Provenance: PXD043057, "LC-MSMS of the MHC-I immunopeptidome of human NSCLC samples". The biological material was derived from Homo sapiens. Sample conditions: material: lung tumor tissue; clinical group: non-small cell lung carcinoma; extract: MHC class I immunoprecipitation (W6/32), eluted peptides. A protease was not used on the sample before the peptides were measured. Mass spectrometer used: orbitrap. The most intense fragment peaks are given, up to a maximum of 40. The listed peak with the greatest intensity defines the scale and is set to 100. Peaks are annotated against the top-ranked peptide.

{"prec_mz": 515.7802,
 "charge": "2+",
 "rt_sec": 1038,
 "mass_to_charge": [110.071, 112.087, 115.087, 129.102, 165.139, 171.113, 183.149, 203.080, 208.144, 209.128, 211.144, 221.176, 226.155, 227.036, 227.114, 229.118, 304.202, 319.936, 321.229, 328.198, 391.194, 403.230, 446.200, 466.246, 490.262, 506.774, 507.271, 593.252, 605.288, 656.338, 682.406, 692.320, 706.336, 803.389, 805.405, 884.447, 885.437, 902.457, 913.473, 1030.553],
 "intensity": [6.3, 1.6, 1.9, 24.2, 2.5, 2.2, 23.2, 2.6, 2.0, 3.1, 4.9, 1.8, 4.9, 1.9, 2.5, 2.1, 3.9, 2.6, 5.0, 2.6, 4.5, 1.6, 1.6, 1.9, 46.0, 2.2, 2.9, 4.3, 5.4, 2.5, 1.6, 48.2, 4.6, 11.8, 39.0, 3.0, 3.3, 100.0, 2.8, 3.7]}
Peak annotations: y3 +REV = 403.230, y4 +S = 490.262, y5 +D = 605.288, y6 +S = 692.320, y7 +I = 805.405, y8 +P = 902.457, b2 +KP = 226.155, b8 = 913.473, y2-H2O = 229.118, y8-H2O = 884.447, y8-NH3 = 885.437, b2-H2O = 208.144, b2-NH3 = 209.128, b3-H2O = 321.229, parent-H2O(2+) = 506.774, parent-NH3(2+) = 507.271, parent = 1030.553, PI-CO internal = 183.149, PI internal = 211.144, SDSR internal = 446.200, PISDSR internal = 656.338, R-NH3 immonium = 112.087
Possible sequences:
* KPISDSREV, probability 0.99
Monoisotopic mass: 1029.5455 Da
Precursor error: +0.4 ppm
Explained intensity: 79%
Bond coverage: 7 of 8
Observed mass: 1029.546 Da